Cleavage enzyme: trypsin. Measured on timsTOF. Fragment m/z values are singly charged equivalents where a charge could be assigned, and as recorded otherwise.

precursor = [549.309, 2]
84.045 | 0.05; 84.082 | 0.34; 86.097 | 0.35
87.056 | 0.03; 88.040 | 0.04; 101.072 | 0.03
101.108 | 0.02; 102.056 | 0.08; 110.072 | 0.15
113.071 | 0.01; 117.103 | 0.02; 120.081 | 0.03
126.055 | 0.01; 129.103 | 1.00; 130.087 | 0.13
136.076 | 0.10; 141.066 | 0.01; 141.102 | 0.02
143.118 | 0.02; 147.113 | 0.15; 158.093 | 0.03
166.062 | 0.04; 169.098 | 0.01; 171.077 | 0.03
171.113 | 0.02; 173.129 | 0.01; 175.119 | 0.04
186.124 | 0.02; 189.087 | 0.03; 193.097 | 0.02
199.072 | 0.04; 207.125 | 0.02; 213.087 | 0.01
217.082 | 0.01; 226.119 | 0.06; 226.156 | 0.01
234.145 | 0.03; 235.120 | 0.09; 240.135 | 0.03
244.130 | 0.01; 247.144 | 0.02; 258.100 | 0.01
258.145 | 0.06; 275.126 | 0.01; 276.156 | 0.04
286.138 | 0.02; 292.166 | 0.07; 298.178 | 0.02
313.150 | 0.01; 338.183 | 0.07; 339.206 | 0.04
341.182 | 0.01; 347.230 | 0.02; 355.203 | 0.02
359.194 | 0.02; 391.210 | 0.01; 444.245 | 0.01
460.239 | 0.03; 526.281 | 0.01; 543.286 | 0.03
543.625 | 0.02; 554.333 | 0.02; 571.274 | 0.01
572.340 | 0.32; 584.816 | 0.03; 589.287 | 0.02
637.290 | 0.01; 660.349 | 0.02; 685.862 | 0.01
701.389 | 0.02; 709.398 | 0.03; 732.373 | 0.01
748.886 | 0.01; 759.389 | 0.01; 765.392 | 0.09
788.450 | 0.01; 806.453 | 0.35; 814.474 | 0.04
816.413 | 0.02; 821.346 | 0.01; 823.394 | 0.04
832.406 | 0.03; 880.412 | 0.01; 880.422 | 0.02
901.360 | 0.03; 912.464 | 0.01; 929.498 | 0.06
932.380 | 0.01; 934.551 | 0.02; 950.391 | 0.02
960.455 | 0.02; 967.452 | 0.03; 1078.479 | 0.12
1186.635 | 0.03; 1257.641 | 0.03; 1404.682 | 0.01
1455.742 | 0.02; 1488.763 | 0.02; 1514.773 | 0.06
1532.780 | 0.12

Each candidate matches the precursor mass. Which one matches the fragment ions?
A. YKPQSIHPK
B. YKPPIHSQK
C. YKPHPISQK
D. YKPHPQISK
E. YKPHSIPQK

D: YKPHPQISK.

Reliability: near certain, 99%
What each peak is: 129.103 is y_1-H2O | 86.097 is imm. L/I | 806.453 is y_7 | 84.082 is imm. K-NH3 | 572.340 is y_5 | 147.113 is y_1 | 110.072 is imm. H | 130.087 is y_1-NH3 | 136.076 is imm. Y | 292.166 is b_2 | 84.045 is imm. Q-NH3 | 339.206 is PQI internal | 101.072 is imm. Q | 234.145 is y_2 | 709.398 is y_6 | 355.203 is y_6++ | 660.349 is PHPQIS internal | 101.108 is imm. K | 934.551 is y_8 | 347.230 is y_3 | 554.333 is y_5-H2O | 788.450 is y_7-H2O | 526.281 is b_4